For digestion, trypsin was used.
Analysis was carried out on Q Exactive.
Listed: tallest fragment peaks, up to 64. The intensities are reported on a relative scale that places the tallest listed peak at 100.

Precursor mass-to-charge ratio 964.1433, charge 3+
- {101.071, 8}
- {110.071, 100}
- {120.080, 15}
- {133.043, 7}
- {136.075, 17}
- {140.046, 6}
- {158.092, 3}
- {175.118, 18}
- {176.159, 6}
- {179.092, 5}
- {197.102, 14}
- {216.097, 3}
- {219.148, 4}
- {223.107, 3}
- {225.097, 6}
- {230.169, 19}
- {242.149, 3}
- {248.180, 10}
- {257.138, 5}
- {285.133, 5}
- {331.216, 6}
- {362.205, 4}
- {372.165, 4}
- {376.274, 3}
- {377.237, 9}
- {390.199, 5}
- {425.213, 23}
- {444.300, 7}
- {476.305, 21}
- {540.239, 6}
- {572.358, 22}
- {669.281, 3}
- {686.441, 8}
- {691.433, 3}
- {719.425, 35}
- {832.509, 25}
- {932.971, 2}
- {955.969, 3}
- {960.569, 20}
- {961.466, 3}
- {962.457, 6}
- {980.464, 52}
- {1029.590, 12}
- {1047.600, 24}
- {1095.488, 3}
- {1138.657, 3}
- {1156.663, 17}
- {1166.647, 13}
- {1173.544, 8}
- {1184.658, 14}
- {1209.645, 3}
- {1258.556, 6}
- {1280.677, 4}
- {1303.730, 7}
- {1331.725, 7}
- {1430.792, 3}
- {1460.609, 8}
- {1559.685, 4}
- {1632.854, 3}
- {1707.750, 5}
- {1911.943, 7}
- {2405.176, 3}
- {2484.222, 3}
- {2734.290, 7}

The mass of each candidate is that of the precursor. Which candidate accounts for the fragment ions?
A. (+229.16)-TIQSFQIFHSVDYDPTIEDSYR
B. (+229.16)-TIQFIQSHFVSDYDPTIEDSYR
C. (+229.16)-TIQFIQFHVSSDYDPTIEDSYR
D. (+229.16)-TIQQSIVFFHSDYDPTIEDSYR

B. Count of matched b and y ions: 15 for A, 21 for B, 17 for C and 14 for D.

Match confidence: high
Fragment assignments: {"immonium Q": 101.071, "immonium H": 110.071, "immonium F": 120.080, "immonium Y": 136.075, "y1-17": 158.092, "y1": 175.118, "SH-28 internal": 197.102, "QS internal": 216.097, "SH internal": 225.097, "whole tag": 230.169, "IQ internal": 242.149, "HF-28 internal": 257.138, "HF internal": 285.133, "b1": 331.216, "SHF internal": 372.165, "y3": 425.213, "b2": 444.300, "y4": 540.239, "b3": 572.358, "y5": 669.281, "a4": 691.433, "b4": 719.425, "b5": 832.509, "b14^2": 955.969, "b6": 960.569, "y8-18": 962.457, "y8": 980.464, "b7-18": 1029.590, "b7": 1047.600, "y9": 1095.488, "a8": 1156.663, "b8-18": 1166.647, "b8": 1184.658, "y10": 1258.556, "a9": 1303.730, "b9": 1331.725, "b10": 1430.792, "y12": 1460.609, "y13": 1559.685, "b12": 1632.854}